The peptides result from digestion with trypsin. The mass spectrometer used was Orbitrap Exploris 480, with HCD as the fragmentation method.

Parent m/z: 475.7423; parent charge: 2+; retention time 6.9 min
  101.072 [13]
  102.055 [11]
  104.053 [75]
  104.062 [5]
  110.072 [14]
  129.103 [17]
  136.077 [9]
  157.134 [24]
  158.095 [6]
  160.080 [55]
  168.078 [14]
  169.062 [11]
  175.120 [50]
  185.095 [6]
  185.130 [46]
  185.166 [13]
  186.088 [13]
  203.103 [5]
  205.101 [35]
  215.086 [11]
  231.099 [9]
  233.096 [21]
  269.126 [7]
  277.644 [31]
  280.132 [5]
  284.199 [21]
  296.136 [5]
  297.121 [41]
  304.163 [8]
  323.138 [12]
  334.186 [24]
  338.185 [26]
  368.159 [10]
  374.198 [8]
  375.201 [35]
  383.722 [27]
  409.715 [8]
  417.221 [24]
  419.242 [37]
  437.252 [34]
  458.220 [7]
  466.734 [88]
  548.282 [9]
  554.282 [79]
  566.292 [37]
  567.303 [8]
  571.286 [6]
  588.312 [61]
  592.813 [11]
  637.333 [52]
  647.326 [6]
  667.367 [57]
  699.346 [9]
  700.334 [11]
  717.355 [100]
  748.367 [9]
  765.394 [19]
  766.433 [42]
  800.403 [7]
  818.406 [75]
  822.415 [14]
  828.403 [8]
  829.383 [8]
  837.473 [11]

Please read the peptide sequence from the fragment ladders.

The precursor m/z of 475.7423 at charge 2+ translates to a neutral mass of 949.470 Da.

From the C-terminus, the y series, with water plus one proton (19.018) as its origin:
y1 175.120: +156.102 = R
y2 338.185: +163.065 = Y
y3 437.252: +99.067 = V
y4 566.292: +129.040 = E
y5 637.333: +71.041 = A
y6 765.394: +128.061 = Q
y7 822.415: +57.021 = G
Beyond the last y ion, up to the whole peptide (MH+): 128.06 = Q

The peptide QGQAEVYR is the match, with a theoretical mass of 949.462 Da.

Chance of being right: 0.99
Fragment matches: 466.734 parent-H2O++, 637.333 y5, 175.120 y1, 297.121 b3-NH3, 419.242 y3-H2O, 566.292 y4, 437.252 y3, 338.185 y2, 765.394 y6, 822.415 y7, 168.078 b2-H2O, 186.088 b2, 101.072 a1, 102.055 imm E, 169.062 b2-NH3, 368.159 b4-NH3, 748.367 y6-NH3, 548.282 y4-H2O, 136.077 imm Y, 374.198 y6-H2O++, 158.095 a2, 296.136 b3-H2O
Probable second peptide in the scan: LAVIHQNR (2+, m/z 475.78): 185.130 b2, 284.199 b3, 417.221 y3, 554.282 y4, 667.367 y5, 766.433 y6, 837.473 y7